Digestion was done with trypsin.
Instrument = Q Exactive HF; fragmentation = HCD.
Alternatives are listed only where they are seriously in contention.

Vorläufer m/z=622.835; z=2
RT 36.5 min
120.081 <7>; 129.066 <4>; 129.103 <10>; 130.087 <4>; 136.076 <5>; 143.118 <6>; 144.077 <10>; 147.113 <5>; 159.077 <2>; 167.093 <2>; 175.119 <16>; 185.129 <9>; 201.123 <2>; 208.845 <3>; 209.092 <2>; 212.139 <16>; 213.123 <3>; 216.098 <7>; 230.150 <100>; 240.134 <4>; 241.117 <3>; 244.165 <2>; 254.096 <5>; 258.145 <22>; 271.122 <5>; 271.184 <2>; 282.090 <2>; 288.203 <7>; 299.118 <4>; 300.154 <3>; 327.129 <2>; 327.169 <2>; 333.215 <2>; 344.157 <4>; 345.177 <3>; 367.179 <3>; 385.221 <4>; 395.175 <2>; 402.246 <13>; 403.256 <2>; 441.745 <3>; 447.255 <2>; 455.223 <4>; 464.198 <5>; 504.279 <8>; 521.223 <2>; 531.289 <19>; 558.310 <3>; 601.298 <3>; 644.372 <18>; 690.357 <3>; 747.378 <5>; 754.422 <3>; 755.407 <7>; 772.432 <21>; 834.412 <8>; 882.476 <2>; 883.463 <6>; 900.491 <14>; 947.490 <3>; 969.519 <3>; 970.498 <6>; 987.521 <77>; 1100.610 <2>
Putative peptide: [+57.0215]-SLSQQIENIR
Confidence: 0.75
Close rivals: nothing close
Measured neutral mass: 1243.655 Da
Interpreted peaks: 175.119 [y(1)], 201.123 [internal LS], 216.098 [internal SQ], 230.150 [a(2)], 240.134 [b(2)-H2O], 258.145 [b(2)], 288.203 [y(2)], 327.169 [b(3)-H2O], 344.157 [internal SQQ], 345.177 [b(3)], 385.221 [y(3)-NH3], 402.246 [y(3)], 441.745 [y(7)-H2O++], 455.223 [b(4)-H2O], 531.289 [y(4)], 601.298 [b(5)], 644.372 [y(5)], 754.422 [y(6)-H2O], 755.407 [y(6)-NH3], 772.432 [y(6)], 882.476 [y(7)-H2O], 883.463 [y(7)-NH3], 900.491 [y(7)], 969.519 [y(8)-H2O], 970.498 [y(8)-NH3], 987.521 [y(8)], 1100.610 [y(9)]